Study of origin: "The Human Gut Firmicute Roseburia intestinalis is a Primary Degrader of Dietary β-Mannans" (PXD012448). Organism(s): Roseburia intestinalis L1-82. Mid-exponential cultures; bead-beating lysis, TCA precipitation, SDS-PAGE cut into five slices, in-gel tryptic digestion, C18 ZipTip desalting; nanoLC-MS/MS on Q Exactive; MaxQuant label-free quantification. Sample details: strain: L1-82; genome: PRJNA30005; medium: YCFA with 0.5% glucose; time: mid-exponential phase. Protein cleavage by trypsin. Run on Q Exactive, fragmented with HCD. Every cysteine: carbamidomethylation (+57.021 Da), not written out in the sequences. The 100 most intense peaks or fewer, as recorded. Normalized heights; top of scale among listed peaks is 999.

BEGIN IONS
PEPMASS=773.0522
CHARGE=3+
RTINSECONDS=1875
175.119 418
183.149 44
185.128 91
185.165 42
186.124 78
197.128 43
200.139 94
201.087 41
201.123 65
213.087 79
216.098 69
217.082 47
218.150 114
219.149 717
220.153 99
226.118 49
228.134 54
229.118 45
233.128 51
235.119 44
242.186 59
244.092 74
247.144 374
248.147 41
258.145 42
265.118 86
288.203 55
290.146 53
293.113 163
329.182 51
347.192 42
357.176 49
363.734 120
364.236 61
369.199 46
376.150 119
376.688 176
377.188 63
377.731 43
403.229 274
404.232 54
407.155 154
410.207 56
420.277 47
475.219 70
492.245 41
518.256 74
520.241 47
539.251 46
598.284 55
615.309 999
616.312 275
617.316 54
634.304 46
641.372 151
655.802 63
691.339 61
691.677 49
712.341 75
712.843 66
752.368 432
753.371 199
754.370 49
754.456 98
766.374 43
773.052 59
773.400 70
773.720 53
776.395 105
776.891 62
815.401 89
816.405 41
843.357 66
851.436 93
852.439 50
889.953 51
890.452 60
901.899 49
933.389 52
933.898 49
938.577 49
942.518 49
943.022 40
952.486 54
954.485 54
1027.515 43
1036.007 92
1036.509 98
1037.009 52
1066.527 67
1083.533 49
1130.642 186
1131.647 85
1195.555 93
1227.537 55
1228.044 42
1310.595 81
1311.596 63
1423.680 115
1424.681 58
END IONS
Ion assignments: y1 175.119, y2 290.146, y3 403.229, y4 518.256, y5 615.309, y6 752.368, y6++ 376.688, y7 851.436, y8 952.486, y9 1066.527, y10++ 598.284, y11 1310.595, y11++ 655.802, y12 1423.680, y12++ 712.341, y13++ 776.395, y15++ 889.953, y16++ 954.485, y17++ 1036.007, b2 247.144, b3 410.207, b4 539.251, b6 766.374, a2 219.149, parent+++ 773.052, NL-CO internal 200.139, TV internal 201.123, PD internal 213.087, NT internal 216.098, NL internal 228.134, LD internal 229.118, HP internal 235.119, LK internal 242.186, EN internal 244.092, YE-CO internal 265.118, YE internal 293.113, ENL internal 357.176, YEN internal 407.155, YENL internal 520.241, a2 13C 220.153, b2 13C 248.147, y6++ 13C 377.188, y3 13C 404.232, y5 13C 616.312, y5 13C2 617.316, y12++ 13C 712.843, y6 13C 753.371, y6 13C2 754.370, y13++ 13C 776.891, y7 13C 852.439, y15++ 13C 890.452, y17++ 13C 1036.509, y17++ 13C2 1037.009, y11 13C 1311.596, y12 13C 1424.681
Matches:
1. FVYENLKLDENTVHPDIDR, probability 0.99
Chemical formula: C103H157N27O34
Bond coverage: 16 of 18
Species: Roseburia intestinalis
Stretches of unproven order: F1-V2, N5-L6